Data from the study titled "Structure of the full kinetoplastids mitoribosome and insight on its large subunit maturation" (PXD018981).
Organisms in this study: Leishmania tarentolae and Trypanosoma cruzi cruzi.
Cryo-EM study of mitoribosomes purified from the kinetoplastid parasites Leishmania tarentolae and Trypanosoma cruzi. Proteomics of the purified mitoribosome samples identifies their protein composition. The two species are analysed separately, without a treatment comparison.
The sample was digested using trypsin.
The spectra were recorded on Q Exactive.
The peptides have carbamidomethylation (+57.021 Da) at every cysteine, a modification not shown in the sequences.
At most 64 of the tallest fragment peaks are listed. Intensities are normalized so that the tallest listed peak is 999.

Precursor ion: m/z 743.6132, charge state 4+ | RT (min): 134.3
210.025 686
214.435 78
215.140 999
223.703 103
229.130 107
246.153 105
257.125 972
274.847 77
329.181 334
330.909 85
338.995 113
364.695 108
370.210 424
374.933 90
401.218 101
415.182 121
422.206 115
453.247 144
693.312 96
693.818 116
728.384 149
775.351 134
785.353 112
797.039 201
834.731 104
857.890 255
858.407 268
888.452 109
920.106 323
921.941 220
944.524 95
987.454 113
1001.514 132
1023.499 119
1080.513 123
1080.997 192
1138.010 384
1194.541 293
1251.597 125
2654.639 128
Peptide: TINAAILDDAMKELSPAQMDDRFSYR (highly likely)
Modifications: none
Calculated mass: 2970.4215 Da
Precursor error: +0.7 ppm
Explained intensity: 58%
Backbone bonds with an ion: 11 of 25
From protein: Uncharacterized protein (LtaPh_2702300, A0A640KIW7)
Neutral mass: 2970.424 Da
Residues whose order the peaks leave open: T1-I2, A4-I6, D9-A10, E13-S15, P16-D20, R22-R26
Identified fragments:
210.025 686 n/a
214.435 78 n/a
215.140 999 b2
223.703 103 n/a
229.130 107 n/a
246.153 105 n/a
257.125 972 NAA internal
274.847 77 n/a
329.181 334 b3
330.909 85 n/a
338.995 113 n/a
364.695 108 y5++
370.210 424 INAA internal
374.933 90 n/a
401.218 101 n/a
415.182 121 LDDA internal
422.206 115 y6++
453.247 144 b5-H2O
693.312 96 y11++
693.818 116 y11++ isotope
728.384 149 y5
775.351 134 n/a
785.353 112 n/a
797.039 201 n/a
834.731 104 n/a
857.890 255 y14++
858.407 268 n/a
888.452 109 n/a
920.106 323 n/a
921.941 220 y15++
944.524 95 n/a
987.454 113 y16++
1001.514 132 n/a
1023.499 119 n/a
1080.513 123 y18++
1080.997 192 n/a
1138.010 384 y19++
1194.541 293 y20++
1251.597 125 n/a
2654.639 128 n/a